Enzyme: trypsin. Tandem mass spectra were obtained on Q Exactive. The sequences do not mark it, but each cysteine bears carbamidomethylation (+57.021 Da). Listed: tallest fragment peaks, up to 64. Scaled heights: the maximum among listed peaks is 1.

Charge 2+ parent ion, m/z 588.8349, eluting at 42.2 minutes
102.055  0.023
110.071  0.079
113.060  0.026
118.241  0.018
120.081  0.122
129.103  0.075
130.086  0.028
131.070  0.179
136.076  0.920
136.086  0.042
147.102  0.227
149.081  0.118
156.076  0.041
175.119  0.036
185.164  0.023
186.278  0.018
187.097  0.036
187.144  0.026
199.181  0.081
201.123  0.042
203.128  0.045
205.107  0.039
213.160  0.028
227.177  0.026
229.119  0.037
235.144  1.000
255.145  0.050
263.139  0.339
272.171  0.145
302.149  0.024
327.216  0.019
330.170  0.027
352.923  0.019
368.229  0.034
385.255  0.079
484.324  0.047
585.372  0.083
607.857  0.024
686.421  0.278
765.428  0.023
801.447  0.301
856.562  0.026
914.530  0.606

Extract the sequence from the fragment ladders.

Precursor: m/z 588.8349; charge: 2+; neutral mass: 1175.655 Da.

y ions in order from the C-terminus, measured from water plus a proton (19.018):
y1 175.119: +156.101 = R
y2 272.171: +97.052 = P
y3 385.255: +113.084 = L/I
y4 484.324: +99.069 = V
y5 585.372: +101.048 = T
y6 686.421: +101.049 = T
y7 801.447: +115.026 = D
y8 914.530: +113.083 = L/I
From: last y ion; to: whole peptide (MH+); difference: 262.13 = a gap (could be V + Y, in either order)

Combined: [gap 262.13]LDTTVLPR. These steps give only the mass of each gap. Read L as L or I.

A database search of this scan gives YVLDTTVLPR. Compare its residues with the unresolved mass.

262.13 = YV (calculated 262.132)
Calculated mass 1175.655 Da; observed 1175.655 Da.

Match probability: 0.99
Peak identities: 136.076 = Imm-Y | 175.119 = y1 | 185.164 = internal VL-CO | 201.123 = internal TV | 213.160 = internal VL | 229.119 = internal LD | 235.144 = a2 | 255.145 = y2-NH3 | 263.139 = b2 | 272.171 = y2 | 368.229 = y3-NH3 | 385.255 = y3 | 484.324 = y4 | 585.372 = y5 | 686.421 = y6 | 801.447 = y7 | 914.530 = y8